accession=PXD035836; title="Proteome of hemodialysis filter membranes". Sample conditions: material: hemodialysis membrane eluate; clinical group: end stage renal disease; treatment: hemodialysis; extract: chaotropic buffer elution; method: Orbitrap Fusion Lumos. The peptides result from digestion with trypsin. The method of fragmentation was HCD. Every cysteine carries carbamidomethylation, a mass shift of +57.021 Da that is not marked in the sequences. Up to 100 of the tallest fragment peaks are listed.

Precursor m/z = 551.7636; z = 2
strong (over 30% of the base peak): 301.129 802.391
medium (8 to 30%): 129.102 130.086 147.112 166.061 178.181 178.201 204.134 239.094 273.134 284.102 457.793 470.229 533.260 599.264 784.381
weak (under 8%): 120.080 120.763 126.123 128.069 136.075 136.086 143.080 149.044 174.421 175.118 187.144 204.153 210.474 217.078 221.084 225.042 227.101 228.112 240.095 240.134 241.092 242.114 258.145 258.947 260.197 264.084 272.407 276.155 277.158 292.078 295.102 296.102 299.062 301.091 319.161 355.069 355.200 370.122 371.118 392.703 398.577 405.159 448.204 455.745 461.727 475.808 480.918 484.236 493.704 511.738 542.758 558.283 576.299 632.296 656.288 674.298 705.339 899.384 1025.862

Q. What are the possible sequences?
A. YHPEKEDGK
Confidence in the match: 0.99

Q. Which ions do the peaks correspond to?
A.
- 129.102: y1-H2O
- 130.086: y1-NH3
- 136.075: imm(Y)
- 147.112: y1
- 204.134: y2
- 227.101: int PE
- 240.134: int EK-H2O
- 258.145: int EK
- 273.134: a2
- 301.129: b2
- 319.161: y3
- 355.200: int PEK
- 448.204: y4
- 470.229: y8^2+
- 484.236: int PEKE
- 542.758: precursor-H2O^2+
- 558.283: y5-H2O
- 576.299: y5
- 599.264: int PEKED
- 656.288: int PEKEDG
- 705.339: y6
- 784.381: y7-H2O
- 802.391: y7
- 899.384: b7

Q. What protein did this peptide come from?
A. Complement C3 (C3, P01024), residues 1493 to 1501.